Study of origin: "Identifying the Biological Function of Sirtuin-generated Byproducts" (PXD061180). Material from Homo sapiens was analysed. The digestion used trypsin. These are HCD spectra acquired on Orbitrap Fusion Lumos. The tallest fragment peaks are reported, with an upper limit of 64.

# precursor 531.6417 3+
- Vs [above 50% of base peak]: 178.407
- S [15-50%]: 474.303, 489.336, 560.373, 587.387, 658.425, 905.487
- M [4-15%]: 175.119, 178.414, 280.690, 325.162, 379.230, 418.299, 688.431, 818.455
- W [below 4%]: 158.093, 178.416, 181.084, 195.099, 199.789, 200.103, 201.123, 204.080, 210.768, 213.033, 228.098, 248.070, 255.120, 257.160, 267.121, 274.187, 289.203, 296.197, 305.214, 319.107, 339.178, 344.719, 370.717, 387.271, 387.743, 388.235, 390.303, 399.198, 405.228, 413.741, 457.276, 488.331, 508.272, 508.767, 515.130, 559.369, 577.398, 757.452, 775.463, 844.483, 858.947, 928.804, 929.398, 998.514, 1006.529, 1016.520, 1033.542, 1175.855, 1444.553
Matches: {"(tmtpro)-LAAQSC(cam)ALSLVR": "99%"}
Formula: C62[13C]7H122N18[15N]2O20S | Theoretical neutral mass: 1591.9041 Da | Error: -0.5 ppm | Intensity explained: 57% | Bond coverage: 11 of 11 | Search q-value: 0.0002 | Source protein: ATP-dependent RNA helicase A (DHX9, Q08211) | Protein's organism: Homo sapiens | Order not shown by the fragments: none
Interpreted peaks: y1-NH3 (158.093), y1 (175.119), int(AQ) (200.103), int(LS) (201.123), int(SC(cam)) (248.070), y2-NH3 (257.160), y2 (274.187), intact tag (305.214), int(SC(cam)A) (319.107), y3 (387.271), a1 (390.303), b1 (418.299), y4-NH3 (457.276), y4 (474.303), b2 (489.336), y9-H2O++ (508.272), y9-NH3++ (508.767), b3 (560.373), y5 (587.387), y6 (658.425), b4 (688.431), b5-H2O (757.452), b5 (775.463), y7 (818.455), y8 (905.487), b7 (1006.529), y9-NH3 (1016.520), y9 (1033.542)